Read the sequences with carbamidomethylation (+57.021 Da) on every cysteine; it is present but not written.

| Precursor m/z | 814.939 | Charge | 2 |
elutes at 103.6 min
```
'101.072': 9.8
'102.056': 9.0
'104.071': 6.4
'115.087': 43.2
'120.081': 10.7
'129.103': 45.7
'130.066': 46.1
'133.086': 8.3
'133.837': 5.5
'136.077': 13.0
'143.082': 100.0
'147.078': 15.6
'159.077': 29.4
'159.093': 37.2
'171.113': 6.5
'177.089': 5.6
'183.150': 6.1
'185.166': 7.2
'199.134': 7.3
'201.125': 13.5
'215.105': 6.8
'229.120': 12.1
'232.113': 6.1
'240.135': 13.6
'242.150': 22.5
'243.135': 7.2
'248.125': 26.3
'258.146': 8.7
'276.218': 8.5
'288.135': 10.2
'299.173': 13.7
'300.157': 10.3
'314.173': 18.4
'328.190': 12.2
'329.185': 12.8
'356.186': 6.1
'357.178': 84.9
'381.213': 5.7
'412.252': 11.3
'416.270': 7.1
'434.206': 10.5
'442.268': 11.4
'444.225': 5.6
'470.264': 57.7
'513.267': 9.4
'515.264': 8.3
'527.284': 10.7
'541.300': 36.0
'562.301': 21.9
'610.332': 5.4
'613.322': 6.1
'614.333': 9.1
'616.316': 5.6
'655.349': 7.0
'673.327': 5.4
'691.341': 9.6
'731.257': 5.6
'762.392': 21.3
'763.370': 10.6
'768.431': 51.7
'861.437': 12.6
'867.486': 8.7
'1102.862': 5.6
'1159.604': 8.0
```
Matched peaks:
147.078 y2+ +GA
248.125 y3+ +T
434.206 y4+ +W
562.301 y5+ +K
691.341 y6+ +E
762.392 y7+ +A
861.437 y8+ +V
1159.604 y11+ +ANL
143.082 b1+ +[Carbamyl]-V
242.150 b2+ +V
357.178 b3+ +D
470.264 b4+ +L
541.300 b5+ +A
655.349 b6+ +N
768.431 b7+ +L
867.486 b8+ +V
673.327 y6-H2O+
115.087 a1+
329.185 a3+
442.268 a4+
159.077 int TG
171.113 int VA
201.125 int DL-CO
215.105 int VD
229.120 int DL
240.135 int EK-H2O
258.146 int EK
288.135 int WT
299.173 int LAN
300.157 int DLA
328.190 int VDL
444.225 int EKW
515.264 int AEKW
102.056 E immonium
159.093 W immonium
First choice: [Carbamyl]-VVDLANLVAEKWTGA - 0.90
Explained intensity: 71%; Bond coverage: 13 of 14; Protein's organism: Marchantia polymorpha; Measured neutral mass: 1627.863 Da; Stretches of unproven order: G14-A15

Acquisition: The analysed material came from Marchantia polymorpha. The study sets up miniTurbo-based proximity biotin labelling in the liverwort Marchantia polymorpha, using the plasma membrane SNARE proteins MpSYP12A and MpSYP13B as baits. Streptavidin pulldowns are compared with a Myc co-immunoprecipitation approach to identify candidate interactors of each SNARE. Digested with trypsin. For these measurements the instrument was Q Exactive and fragmentation was done by HCD.